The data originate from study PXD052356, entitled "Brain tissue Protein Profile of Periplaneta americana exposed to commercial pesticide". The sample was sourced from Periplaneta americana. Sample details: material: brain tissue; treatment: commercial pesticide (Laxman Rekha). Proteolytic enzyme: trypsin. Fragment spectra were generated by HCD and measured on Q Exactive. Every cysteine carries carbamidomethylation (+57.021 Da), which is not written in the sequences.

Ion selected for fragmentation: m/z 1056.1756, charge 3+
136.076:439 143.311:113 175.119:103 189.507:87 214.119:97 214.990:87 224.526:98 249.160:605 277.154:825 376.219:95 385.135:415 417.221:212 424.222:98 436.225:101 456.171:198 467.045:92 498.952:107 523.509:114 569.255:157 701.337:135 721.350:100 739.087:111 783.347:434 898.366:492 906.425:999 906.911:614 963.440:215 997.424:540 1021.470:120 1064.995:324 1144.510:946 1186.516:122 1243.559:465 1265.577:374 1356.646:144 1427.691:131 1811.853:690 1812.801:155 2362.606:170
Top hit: YLVNFGTGWGFLPDGDALVFVDNHDNQR - good
Modifications: none
Formula: C145H204N38O43
Precursor mass error: +3.3 ppm
Cleavages seen: 14 of 27
Source protein: Alpha-amylase (ANN_16469, A0ABQ8SJU8)
Location: 337-364
Precursor neutral mass: 3165.505 Da
Peak labels: 136.076 = imm. Y, 175.119 = y1, 214.119 = internal VN, 249.160 = a2, 277.154 = b2, 376.219 = b3, 385.135 = internal PDGD, 417.221 = y3, 456.171 = internal PDGDA, 569.255 = internal PDGDAL, 783.347 = y6, 898.366 = y7, 906.425 = y16++, 997.424 = y8, 1021.470 = b9-NH3, 1064.995 = y19++, 1144.510 = y9, 1243.559 = y10, 1265.577 = y23++, 1356.646 = y11, 1427.691 = y12, 1811.853 = y16